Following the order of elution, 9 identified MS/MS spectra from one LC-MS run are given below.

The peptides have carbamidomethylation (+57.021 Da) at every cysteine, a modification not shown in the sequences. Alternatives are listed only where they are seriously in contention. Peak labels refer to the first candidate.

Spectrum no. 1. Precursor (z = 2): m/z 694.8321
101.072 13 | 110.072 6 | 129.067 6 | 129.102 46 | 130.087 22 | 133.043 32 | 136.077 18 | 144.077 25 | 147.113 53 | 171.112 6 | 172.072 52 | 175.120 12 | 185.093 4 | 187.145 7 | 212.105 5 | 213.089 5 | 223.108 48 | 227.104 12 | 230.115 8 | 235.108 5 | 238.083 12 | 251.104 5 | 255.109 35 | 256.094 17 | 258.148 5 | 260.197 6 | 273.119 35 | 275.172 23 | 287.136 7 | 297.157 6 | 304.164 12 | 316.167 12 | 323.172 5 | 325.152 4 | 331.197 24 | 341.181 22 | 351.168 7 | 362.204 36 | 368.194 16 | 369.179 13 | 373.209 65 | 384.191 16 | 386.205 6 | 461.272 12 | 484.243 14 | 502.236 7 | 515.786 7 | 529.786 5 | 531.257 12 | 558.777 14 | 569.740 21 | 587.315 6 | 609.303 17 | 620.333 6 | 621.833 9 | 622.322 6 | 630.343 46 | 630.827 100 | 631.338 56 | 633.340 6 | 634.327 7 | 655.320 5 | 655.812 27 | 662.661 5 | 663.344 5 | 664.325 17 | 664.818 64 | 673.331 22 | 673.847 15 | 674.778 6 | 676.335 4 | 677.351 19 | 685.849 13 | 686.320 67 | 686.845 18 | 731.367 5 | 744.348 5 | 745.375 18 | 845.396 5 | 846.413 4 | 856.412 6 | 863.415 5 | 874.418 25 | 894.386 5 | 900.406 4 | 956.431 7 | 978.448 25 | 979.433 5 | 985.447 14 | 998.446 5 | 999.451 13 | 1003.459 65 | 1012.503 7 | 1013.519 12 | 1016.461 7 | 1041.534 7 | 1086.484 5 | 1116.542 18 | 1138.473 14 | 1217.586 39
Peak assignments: 147.11 -> y(1), 373.21 -> y(3), 630.34 -> y(5), 745.38 -> y(6), 874.42 -> y(7), 1003.46 -> y(8), 502.24 -> y(8)²⁺, 1116.54 -> y(9), 558.78 -> y(9)²⁺, 1217.59 -> y(10), 609.30 -> y(10)²⁺, 172.07 -> b(1), 273.12 -> b(2), 386.21 -> b(3), 1016.46 -> b(8), 129.10 -> y(1)-H2O, 130.09 -> y(1)-NH3, 258.15 -> y(2)-H2O, 484.24 -> y(4)-H2O, 856.41 -> y(7)-H2O, 985.45 -> y(8)-H2O, 255.11 -> b(2)-H2O, 256.09 -> b(2)-NH3, 368.19 -> b(3)-H2O, 369.18 -> b(3)-NH3, 998.45 -> b(8)-H2O, 144.08 -> a(1), 686.32 -> precursor-NH3²⁺, 227.10 -> internal EP, 101.07 -> immonium Q
Proposed peptide: (carb)-QTIEEDKEPEK 99%
Matched intensity: 45%
Bond coverage: 8 of 10
Taxon: Homo sapiens
Neutral mass: 1387.650 Da

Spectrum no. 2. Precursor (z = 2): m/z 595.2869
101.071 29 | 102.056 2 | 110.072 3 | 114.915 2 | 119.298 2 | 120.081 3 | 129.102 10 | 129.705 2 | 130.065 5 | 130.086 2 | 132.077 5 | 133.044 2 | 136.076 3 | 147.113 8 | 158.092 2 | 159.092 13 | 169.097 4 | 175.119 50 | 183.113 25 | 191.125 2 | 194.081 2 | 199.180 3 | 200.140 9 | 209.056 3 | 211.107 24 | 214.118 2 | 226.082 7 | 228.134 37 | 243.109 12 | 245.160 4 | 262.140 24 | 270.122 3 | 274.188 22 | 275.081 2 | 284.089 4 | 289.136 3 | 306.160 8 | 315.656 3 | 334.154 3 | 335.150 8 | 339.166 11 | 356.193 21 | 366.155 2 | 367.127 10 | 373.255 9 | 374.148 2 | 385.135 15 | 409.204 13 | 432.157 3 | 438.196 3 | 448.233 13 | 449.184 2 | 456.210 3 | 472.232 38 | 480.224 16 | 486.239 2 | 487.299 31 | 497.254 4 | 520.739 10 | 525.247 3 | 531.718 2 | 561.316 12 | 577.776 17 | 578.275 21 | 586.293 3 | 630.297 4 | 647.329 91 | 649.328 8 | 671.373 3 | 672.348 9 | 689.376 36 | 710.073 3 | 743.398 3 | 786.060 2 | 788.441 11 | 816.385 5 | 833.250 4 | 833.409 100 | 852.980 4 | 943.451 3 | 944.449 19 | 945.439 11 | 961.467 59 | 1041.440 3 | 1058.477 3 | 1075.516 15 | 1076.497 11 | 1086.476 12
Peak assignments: 175.12 -> y(1), 274.19 -> y(2), 373.26 -> y(3), 487.30 -> y(4), 647.33 -> y(5), 833.41 -> y(6), 961.47 -> y(7), 1075.52 -> y(8), 228.13 -> b(2), 356.19 -> b(3), 158.09 -> y(1)-NH3, 630.30 -> y(5)-NH3, 315.66 -> y(5)-NH3²⁺, 816.39 -> y(6)-NH3, 944.45 -> y(7)-NH3, 1058.48 -> y(8)-NH3, 211.11 -> b(2)-NH3, 339.17 -> b(3)-NH3, 525.25 -> b(4)-NH3, 200.14 -> a(2), 586.29 -> precursor-NH3²⁺, 214.12 -> internal NV, 243.11 -> internal NQ, 275.08 -> internal CN, 374.15 -> internal CNV, 101.07 -> immonium Q, 133.04 -> immonium C(cam), 159.09 -> immonium W
Proposed peptide: LNQWCNVVR as its M+1 isotope 90%
Matched intensity: 56%
Bond coverage: 8 of 8
Taxon: Homo sapiens
Neutral mass: 1188.559 Da (M+1 peak)

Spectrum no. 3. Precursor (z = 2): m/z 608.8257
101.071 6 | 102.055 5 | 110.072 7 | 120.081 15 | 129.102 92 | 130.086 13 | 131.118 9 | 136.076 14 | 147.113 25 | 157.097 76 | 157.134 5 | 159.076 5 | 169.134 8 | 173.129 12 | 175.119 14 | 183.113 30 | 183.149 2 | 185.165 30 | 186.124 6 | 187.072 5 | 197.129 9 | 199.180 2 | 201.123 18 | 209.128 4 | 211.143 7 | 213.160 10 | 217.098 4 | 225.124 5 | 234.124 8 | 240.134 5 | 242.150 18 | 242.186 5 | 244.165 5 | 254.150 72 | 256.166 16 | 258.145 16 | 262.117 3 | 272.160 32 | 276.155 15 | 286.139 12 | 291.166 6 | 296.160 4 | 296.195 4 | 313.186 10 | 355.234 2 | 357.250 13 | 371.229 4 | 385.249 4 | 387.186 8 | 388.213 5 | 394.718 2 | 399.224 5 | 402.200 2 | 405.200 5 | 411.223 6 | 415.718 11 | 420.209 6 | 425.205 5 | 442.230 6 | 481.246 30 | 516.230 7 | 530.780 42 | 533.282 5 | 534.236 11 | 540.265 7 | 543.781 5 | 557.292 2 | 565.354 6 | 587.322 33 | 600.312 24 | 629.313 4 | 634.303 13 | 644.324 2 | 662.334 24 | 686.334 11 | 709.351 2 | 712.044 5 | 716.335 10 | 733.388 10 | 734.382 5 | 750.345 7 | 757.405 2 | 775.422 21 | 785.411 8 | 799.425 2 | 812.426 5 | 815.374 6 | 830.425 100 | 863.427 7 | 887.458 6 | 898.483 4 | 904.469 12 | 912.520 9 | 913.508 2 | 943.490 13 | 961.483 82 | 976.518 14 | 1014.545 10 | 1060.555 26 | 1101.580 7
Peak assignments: 147.11 -> y(1), 276.16 -> y(2), 405.20 -> y(3), 534.24 -> y(4), 662.33 -> y(5), 775.42 -> y(6), 388.21 -> y(6)²⁺, 904.47 -> y(7), 961.48 -> y(8), 481.25 -> y(8)²⁺, 1060.56 -> y(9), 530.78 -> y(9)²⁺, 157.10 -> b(1), 256.17 -> b(2), 313.19 -> b(3), 442.23 -> b(4), 130.09 -> y(1)-NH3, 258.15 -> y(2)-H2O, 387.19 -> y(3)-H2O, 516.23 -> y(4)-H2O, 644.32 -> y(5)-H2O, 757.41 -> y(6)-H2O, 129.10 -> a(1), 600.31 -> precursor-NH3²⁺, 159.08 -> internal GE-CO, 187.07 -> internal GE, 242.19 -> internal IK, 286.14 -> internal VGE, 371.23 -> internal EIK, 399.22 -> internal VGEI, 102.06 -> immonium E
Proposed peptide: (carb)-LVGEIKEEEK 99%
Matched intensity: 45%
Bond coverage: 9 of 9
Taxon: Homo sapiens
Neutral mass: 1215.637 Da

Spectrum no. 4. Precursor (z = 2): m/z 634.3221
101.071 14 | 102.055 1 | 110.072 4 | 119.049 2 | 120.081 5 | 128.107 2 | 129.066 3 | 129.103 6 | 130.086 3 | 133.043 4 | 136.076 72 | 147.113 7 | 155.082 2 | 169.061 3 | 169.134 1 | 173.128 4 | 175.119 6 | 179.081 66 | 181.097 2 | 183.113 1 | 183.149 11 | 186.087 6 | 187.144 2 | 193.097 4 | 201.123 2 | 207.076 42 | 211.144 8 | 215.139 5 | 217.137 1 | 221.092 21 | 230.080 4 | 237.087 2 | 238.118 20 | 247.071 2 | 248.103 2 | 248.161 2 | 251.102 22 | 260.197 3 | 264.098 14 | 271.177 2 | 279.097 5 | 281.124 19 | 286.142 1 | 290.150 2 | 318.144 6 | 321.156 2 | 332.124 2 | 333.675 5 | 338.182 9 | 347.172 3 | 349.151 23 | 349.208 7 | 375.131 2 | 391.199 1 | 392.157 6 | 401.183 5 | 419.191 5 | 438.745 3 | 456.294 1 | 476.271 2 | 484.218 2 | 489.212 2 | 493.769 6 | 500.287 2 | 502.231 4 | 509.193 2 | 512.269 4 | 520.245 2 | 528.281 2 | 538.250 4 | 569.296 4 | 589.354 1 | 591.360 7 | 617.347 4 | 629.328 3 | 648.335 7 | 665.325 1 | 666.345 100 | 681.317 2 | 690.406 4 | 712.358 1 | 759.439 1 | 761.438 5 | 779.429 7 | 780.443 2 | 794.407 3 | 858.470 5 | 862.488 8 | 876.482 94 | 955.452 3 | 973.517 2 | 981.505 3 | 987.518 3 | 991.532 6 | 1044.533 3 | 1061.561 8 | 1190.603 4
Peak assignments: 147.11 -> y(1), 248.16 -> y(2), 349.21 -> y(3), 512.27 -> y(4), 569.30 -> y(5), 666.35 -> y(6), 333.68 -> y(6)²⁺, 779.43 -> y(7), 876.48 -> y(8), 438.75 -> y(8)²⁺, 1061.56 -> y(10), 207.08 -> b(1), 264.10 -> b(2), 392.16 -> b(3), 489.21 -> b(4), 129.10 -> y(1)-H2O, 130.09 -> y(1)-NH3, 648.34 -> y(6)-H2O, 858.47 -> y(8)-H2O, 987.52 -> y(9)-NH3, 493.77 -> y(9)-H2O²⁺, 1044.53 -> y(10)-NH3, 375.13 -> b(3)-NH3, 179.08 -> a(1), 155.08 -> internal PG, 183.15 -> internal PL-CO, 186.09 -> internal GQ, 193.10 -> internal GY-CO, 211.14 -> internal PL, 221.09 -> internal GY, 318.14 -> internal PGY, 419.19 -> internal PGYT, 528.28 -> internal PLPGY, 629.33 -> internal PLPGYT, 101.07 -> immonium Q, 136.08 -> immonium Y
Proposed peptide: (carb)-YGQPLPGYTTK 99%
Matched intensity: 69%
Bond coverage: 10 of 10
Taxon: Homo sapiens
Neutral mass: 1266.630 Da

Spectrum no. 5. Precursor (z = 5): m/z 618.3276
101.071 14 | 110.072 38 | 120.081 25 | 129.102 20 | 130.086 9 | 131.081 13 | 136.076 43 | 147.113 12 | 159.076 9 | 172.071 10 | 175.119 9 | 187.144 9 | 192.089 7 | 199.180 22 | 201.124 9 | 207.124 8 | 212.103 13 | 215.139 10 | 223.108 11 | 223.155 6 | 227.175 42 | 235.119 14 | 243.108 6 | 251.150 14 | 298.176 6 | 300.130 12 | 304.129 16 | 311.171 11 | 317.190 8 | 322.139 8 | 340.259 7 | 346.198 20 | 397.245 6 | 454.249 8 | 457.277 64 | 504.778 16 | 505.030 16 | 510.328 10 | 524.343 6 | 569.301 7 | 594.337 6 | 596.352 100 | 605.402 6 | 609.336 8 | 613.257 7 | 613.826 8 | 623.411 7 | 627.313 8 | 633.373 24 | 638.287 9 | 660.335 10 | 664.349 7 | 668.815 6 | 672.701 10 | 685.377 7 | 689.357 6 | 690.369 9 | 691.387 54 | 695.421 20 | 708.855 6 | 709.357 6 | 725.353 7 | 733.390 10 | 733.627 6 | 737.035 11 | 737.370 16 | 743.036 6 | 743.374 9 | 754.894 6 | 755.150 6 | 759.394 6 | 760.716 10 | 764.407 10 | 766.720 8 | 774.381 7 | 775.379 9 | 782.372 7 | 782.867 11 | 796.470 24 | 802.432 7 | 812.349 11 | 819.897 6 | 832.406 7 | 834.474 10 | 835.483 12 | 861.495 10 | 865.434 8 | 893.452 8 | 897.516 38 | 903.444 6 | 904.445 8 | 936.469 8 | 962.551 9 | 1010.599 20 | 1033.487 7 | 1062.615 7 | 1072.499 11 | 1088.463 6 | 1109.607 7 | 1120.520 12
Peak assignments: 147.11 -> y(1), 457.28 -> y(4), 594.34 -> y(5), 691.39 -> y(6), 346.20 -> y(6)²⁺, 861.50 -> y(8), 962.55 -> y(9), 1109.61 -> y(10), 672.70 -> y(17)³⁺, 159.08 -> b(2), 322.14 -> b(3), 1072.50 -> b(10), 660.34 -> b(17)³⁺, 709.36 -> b(18)³⁺, 743.04 -> b(19)³⁺, 766.72 -> b(20)³⁺, 129.10 -> y(1)-H2O, 130.09 -> y(1)-NH3, 865.43 -> y(15)-NH3²⁺, 304.13 -> b(3)-H2O, 131.08 -> a(2), 311.17 -> internal PNV, 101.07 -> immonium Q, 110.07 -> immonium H, 120.08 -> immonium F, 136.08 -> immonium Y, 743.37 -> b(19)³⁺+i
Proposed peptide: ASYIHLQGSDLRPQFHQFTAVPHPNVK 90%
Matched intensity: 35%
Bond coverage: 11 of 26
Taxon: Homo sapiens
Neutral mass: 3086.602 Da

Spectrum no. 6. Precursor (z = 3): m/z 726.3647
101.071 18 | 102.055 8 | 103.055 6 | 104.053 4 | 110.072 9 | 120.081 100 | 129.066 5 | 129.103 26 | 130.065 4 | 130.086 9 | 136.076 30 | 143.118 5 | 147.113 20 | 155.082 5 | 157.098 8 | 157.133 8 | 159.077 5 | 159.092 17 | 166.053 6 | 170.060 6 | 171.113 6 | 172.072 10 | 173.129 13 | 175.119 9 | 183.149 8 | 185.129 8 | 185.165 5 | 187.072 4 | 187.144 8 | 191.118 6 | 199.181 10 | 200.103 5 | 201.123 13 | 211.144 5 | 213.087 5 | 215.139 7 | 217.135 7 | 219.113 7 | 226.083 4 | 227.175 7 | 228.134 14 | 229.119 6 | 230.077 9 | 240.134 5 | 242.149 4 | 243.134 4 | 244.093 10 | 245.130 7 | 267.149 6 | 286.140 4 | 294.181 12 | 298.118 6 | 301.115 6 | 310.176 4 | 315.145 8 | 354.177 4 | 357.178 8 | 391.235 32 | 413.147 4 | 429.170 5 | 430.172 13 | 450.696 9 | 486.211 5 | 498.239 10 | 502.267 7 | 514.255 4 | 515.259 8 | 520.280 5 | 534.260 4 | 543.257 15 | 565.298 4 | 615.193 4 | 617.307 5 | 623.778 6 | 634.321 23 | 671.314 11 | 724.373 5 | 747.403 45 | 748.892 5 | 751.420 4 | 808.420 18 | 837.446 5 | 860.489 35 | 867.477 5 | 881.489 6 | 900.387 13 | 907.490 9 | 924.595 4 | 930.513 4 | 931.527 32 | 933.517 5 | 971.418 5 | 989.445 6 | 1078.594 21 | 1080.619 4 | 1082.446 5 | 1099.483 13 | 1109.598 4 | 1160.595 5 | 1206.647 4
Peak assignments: 147.11 -> y(1), 294.18 -> y(2), 391.24 -> y(3), 520.28 -> y(4), 634.32 -> y(5), 747.40 -> y(6), 860.49 -> y(7), 931.53 -> y(8), 1078.59 -> y(9), 1206.65 -> y(10), 315.15 -> b(2), 430.17 -> b(3), 543.26 -> b(4), 671.31 -> b(5), 900.39 -> b(7), 971.42 -> b(8), 1099.48 -> b(9), 129.10 -> y(1)-H2O, 130.09 -> y(1)-NH3, 502.27 -> y(4)-H2O, 298.12 -> b(2)-NH3, 413.15 -> b(3)-NH3, 1082.45 -> b(9)-NH3, 515.26 -> a(4), 157.13 -> internal AI-CO, 159.08 -> internal DA-CO, 185.13 -> internal AI, 187.07 -> internal DA, 191.12 -> internal FA-CO, 199.18 -> internal II-CO, 200.10 -> internal AQ, 201.12 -> internal DI-CO, 217.14 -> internal PF-CO, 219.11 -> internal FA, 227.18 -> internal II, 228.13 -> internal IN, 229.12 -> internal DI, 230.08 -> internal ND, 242.15 -> internal IQ, 244.09 -> internal QD, 245.13 -> internal PF, 301.12 -> internal NDA, 357.18 -> internal QDI, 429.17 -> internal QNDA, 101.07 -> immonium Q, 102.06 -> immonium E, 120.08 -> immonium F, 159.09 -> immonium W
Proposed peptide: WQDIQNDAQFAIINEPFK 99%
Matched intensity: 66%
Bond coverage: 15 of 17
Taxon: Homo sapiens
Neutral mass: 2176.072 Da

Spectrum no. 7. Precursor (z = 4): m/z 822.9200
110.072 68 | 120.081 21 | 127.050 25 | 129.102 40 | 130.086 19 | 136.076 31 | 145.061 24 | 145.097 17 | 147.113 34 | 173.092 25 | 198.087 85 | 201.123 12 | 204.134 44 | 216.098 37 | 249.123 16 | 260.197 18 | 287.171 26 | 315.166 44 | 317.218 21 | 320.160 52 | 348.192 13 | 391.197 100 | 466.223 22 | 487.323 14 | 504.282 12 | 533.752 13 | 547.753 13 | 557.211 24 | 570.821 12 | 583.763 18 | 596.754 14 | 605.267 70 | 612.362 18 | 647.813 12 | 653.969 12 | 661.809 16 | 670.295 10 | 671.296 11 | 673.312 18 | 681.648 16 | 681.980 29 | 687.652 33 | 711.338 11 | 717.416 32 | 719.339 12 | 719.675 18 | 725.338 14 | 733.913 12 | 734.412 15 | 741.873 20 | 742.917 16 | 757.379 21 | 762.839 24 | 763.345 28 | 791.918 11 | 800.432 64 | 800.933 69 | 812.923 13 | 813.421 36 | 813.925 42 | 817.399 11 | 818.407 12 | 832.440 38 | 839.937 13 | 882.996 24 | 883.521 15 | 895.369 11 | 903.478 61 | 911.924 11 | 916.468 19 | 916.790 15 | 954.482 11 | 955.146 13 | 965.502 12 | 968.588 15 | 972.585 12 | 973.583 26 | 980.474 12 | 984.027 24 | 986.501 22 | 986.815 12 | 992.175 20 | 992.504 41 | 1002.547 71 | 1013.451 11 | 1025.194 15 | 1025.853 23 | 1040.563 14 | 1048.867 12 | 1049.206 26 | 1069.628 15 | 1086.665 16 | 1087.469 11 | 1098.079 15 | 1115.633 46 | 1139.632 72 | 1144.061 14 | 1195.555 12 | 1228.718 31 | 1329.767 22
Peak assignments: 147.11 -> y(1), 260.20 -> y(2), 487.32 -> y(4), 717.42 -> y(6), 832.44 -> y(7), 903.48 -> y(8), 1002.55 -> y(9), 1115.63 -> y(10), 1228.72 -> y(11), 1329.77 -> y(12), 733.91 -> y(13)²⁺, 883.00 -> y(16)²⁺, 984.03 -> y(18)²⁺, 1040.56 -> y(19)²⁺, 1098.08 -> y(20)²⁺, 954.48 -> y(25)³⁺, 992.18 -> y(26)³⁺, 1025.19 -> y(27)³⁺, 1048.87 -> y(28)³⁺, 145.06 -> b(1), 216.10 -> b(2), 315.17 -> b(3), 817.40 -> b(7), 466.22 -> b(8)²⁺, 547.75 -> b(9)²⁺, 605.27 -> b(10)²⁺, 661.81 -> b(11)²⁺, 762.84 -> b(13)²⁺, 911.92 -> b(16)²⁺, 653.97 -> b(17)³⁺, 687.65 -> b(18)³⁺, 1144.06 -> b(20)²⁺, 129.10 -> y(1)-H2O, 130.09 -> y(1)-NH3, 198.09 -> b(2)-H2O, 596.75 -> b(10)-NH3²⁺, 287.17 -> a(3), 818.41 -> precursor-H2O⁴⁺, 201.12 -> internal IS, 110.07 -> immonium H, 136.08 -> immonium Y, 734.41 -> y(13)²⁺+i, 763.35 -> b(13)²⁺+i, 992.50 -> y(26)³⁺+i, 1049.21 -> y(28)³⁺+i
Proposed peptide: (carb)-TAVIDHHNYDISDLGQHTLIVADTENLLK 99%
Matched intensity: 51%
Bond coverage: 21 of 28
Taxon: Homo sapiens
Neutral mass: 3287.651 Da

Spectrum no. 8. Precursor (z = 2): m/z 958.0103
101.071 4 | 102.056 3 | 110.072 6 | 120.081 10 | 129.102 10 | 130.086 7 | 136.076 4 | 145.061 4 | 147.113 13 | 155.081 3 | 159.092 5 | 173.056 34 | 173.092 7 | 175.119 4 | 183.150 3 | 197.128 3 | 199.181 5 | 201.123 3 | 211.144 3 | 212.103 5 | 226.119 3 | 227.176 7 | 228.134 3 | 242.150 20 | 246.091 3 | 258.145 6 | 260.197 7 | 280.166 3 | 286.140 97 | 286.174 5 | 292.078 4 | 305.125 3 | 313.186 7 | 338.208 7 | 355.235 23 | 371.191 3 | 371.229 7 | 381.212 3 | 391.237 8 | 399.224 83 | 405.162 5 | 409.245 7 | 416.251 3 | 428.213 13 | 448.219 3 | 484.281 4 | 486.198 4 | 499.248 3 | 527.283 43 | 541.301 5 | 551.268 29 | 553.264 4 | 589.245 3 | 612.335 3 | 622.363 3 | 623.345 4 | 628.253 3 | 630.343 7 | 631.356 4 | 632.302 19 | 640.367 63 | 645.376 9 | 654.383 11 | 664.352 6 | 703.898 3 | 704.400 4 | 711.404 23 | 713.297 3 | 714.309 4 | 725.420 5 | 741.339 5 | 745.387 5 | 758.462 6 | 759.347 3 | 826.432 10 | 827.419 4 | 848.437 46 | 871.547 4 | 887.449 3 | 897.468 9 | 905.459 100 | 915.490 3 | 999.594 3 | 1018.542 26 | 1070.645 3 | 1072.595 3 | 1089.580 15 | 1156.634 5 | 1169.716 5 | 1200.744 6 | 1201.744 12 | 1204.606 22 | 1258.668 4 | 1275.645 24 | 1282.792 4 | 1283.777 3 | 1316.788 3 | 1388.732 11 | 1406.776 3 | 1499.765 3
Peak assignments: 147.11 -> y(1), 260.20 -> y(2), 391.24 -> y(3), 551.27 -> y(4), 664.35 -> y(5), 848.44 -> y(7), 905.46 -> y(8), 1018.54 -> y(9), 1089.58 -> y(10), 1204.61 -> y(11), 1275.65 -> y(12), 1388.73 -> y(13), 173.06 -> b(1), 286.14 -> b(2), 399.22 -> b(3), 527.28 -> b(4), 640.37 -> b(5), 711.40 -> b(6), 826.43 -> b(7), 897.47 -> b(8), 129.10 -> y(1)-H2O, 130.09 -> y(1)-NH3, 887.45 -> y(8)-H2O, 1499.77 -> y(14)-NH3, 381.21 -> b(3)-H2O, 623.35 -> b(5)-NH3, 145.06 -> a(1), 258.15 -> a(2), 371.23 -> a(3), 155.08 -> internal GP, 199.18 -> internal LL-CO, 201.12 -> internal SI, 227.18 -> internal LL, 242.15 -> internal LQ, 292.08 -> internal CM, 313.19 -> internal QLA, 355.24 -> internal LLQ, 371.19 -> internal LADA, 405.16 -> internal ICM, 428.21 -> internal QLAD, 589.25 -> internal PSICM, 101.07 -> immonium Q, 102.06 -> immonium E
Proposed peptide: (carb)-ELLQLADALGPSICMLK 99%
Matched intensity: 75%
Bond coverage: 15 of 16
Taxon: Homo sapiens
Neutral mass: 1914.006 Da

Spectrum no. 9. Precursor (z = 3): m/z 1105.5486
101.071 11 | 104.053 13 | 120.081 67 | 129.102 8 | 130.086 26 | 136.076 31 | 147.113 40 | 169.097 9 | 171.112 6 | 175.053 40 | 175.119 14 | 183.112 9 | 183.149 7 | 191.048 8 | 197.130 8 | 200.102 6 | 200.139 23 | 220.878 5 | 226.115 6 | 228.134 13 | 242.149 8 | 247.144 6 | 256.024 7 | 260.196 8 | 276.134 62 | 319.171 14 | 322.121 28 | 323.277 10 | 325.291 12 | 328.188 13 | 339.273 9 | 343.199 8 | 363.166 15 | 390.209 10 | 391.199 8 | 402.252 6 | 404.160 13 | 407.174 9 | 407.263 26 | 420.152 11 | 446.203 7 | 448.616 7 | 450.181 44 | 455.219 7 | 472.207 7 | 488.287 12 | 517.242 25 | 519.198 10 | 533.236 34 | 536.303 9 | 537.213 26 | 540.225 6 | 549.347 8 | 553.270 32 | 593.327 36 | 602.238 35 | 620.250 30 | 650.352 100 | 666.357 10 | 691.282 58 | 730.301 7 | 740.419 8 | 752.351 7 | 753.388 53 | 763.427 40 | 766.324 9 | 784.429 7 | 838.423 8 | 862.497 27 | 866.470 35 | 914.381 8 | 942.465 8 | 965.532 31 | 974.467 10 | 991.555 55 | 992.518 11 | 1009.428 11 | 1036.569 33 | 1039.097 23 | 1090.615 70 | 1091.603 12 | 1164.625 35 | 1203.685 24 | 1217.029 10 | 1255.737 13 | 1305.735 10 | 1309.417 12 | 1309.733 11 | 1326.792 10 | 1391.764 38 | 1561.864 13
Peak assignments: 147.11 -> y(1), 260.20 -> y(2), 407.26 -> y(3), 536.30 -> y(4), 593.33 -> y(5), 650.35 -> y(6), 763.43 -> y(7), 862.50 -> y(8), 991.56 -> y(9), 1090.62 -> y(10), 1203.69 -> y(11), 1391.76 -> y(13), 1561.86 -> y(15), 175.05 -> b(1), 322.12 -> b(2), 450.18 -> b(3), 537.21 -> b(4), 766.32 -> b(7), 129.10 -> y(1)-H2O, 130.09 -> y(1)-NH3, 519.20 -> b(4)-H2O, 620.25 -> b(5)-H2O, 691.28 -> b(6)-H2O, 171.11 -> internal AV, 200.14 -> internal VQ-CO, 228.13 -> internal VQ, 276.13 -> internal FQ, 328.19 -> internal VEV, 363.17 -> internal FQS, 101.07 -> immonium Q, 104.05 -> immonium M, 120.08 -> immonium F
Proposed peptide: (carb)-MFQSTAGSGGVQEDALMAVSTLVEVLGGEFLK 99%
Matched intensity: 55%
Bond coverage: 18 of 31
Taxon: Homo sapiens
Neutral mass: 3313.624 Da

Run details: Source organism: Homo sapiens. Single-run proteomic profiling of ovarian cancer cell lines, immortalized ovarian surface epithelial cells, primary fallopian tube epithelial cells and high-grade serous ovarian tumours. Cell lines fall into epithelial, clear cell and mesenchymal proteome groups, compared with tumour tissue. Sample conditions: material: cell line; strain: SNU119. Cleavage enzyme: trypsin. Fragmentation mode: HCD.